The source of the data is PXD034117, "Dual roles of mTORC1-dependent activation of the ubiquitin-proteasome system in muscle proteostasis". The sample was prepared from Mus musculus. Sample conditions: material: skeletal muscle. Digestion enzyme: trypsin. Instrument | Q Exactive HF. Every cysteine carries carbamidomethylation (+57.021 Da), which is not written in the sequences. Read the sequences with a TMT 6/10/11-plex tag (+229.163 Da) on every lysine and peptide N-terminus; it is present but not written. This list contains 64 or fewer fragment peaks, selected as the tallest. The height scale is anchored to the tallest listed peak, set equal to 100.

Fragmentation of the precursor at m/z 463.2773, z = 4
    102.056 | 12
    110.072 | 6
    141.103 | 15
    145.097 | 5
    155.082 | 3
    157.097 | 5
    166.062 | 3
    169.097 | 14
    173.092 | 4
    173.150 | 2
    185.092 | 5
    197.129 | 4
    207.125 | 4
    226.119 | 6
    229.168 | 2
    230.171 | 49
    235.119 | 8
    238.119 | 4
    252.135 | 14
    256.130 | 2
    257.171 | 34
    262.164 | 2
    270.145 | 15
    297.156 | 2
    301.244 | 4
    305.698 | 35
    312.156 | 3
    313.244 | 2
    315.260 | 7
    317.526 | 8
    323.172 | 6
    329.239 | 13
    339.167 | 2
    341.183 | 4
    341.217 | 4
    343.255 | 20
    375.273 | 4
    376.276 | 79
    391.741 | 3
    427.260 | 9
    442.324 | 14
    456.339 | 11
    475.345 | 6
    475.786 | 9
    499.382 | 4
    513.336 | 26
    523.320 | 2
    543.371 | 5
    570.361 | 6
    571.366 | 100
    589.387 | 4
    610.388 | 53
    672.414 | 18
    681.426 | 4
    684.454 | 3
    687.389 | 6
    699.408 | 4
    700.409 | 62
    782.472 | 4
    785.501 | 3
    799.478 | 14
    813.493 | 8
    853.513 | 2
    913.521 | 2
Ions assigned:
- b3, 571.366
- y1, 376.276
- b4, 700.409
- y3, 610.388
- whole tag, 230.171
- y3(2+), 305.698
- y2(2+), 257.171
- y2, 513.336
- b1, 343.255
- a4, 672.414
- PA-CO internal, 141.103
- PAT internal, 270.145
- PAT-H2O internal, 252.135
- PA internal, 169.097
- immonium E, 102.056
- b2, 456.339
- y6(2+), 427.260
- y7(2+), 475.786
- y7(3+), 317.526
- PH internal, 235.119
- b5, 813.493
- a1, 315.260
- immonium H, 110.072
- a3, 543.371
- SP-CO internal, 157.097
- SP internal, 185.092
- AT-CO internal, 145.097
- y4(2+), 341.217
- y5, 782.472
- y4, 681.426
- PATA internal, 341.183
- AT internal, 173.092
- SPA-H2O internal, 238.119
- PH-CO internal, 207.125
- a5, 785.501
- AT-H2O internal, 155.082
- y5(2+), 391.741
- SPA internal, 256.130
- y6, 853.513
Sequence: LLDELSPATAPHK (0.99)
Modified residues: only the fixed ones
Formula: C78[13C]8H142N18[15N]2O24
Explained intensity: 85%
Bond coverage: 12 of 12
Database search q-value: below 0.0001
From protein: Ferrochelatase, mitochondrial (Fech, P22315)
Neutral mass: 1849.080 Da